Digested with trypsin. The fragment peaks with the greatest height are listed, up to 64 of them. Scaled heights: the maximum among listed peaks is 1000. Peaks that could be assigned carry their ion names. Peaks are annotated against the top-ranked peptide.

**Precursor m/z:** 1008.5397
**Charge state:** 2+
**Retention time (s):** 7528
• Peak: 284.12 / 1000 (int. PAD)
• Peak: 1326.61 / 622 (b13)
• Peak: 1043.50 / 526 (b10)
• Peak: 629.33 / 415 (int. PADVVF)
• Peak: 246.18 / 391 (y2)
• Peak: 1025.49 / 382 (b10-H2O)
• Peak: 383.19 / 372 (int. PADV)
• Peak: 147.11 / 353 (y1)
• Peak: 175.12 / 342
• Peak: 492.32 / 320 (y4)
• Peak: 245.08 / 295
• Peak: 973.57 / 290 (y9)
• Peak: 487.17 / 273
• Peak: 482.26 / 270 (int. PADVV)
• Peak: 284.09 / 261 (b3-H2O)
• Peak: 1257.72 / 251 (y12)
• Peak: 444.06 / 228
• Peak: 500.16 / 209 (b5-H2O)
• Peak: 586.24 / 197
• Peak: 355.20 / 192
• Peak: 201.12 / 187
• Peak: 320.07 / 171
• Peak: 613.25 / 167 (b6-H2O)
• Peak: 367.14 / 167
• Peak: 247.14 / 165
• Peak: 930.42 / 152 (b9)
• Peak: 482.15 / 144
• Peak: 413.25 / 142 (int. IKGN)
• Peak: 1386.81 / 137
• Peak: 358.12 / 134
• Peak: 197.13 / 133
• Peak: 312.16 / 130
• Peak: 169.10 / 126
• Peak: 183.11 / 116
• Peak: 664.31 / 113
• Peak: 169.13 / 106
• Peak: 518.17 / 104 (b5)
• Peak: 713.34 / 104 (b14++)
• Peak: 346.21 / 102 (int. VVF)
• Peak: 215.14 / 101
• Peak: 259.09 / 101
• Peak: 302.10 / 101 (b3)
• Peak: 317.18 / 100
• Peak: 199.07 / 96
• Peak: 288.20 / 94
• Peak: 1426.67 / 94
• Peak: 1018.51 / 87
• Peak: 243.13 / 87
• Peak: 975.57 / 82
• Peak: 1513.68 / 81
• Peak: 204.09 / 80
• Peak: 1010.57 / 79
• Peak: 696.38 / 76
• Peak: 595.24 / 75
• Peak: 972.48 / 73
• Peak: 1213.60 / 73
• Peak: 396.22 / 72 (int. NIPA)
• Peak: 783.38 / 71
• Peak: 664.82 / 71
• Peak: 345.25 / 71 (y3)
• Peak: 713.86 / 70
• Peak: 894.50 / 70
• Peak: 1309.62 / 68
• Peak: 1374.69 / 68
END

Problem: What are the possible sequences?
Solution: EGDESIKGNIPADVVFVVK
ID confidence: confident, 99%
Other possibilities: none

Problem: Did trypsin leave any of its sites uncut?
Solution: The number of missed sites is 1: after K7.

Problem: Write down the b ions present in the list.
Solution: b3, b5, b9, b10, b13 and b14.

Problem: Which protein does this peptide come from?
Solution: DnaJ homolog subfamily B member 13 (G4VQD2), residues 217 to 235.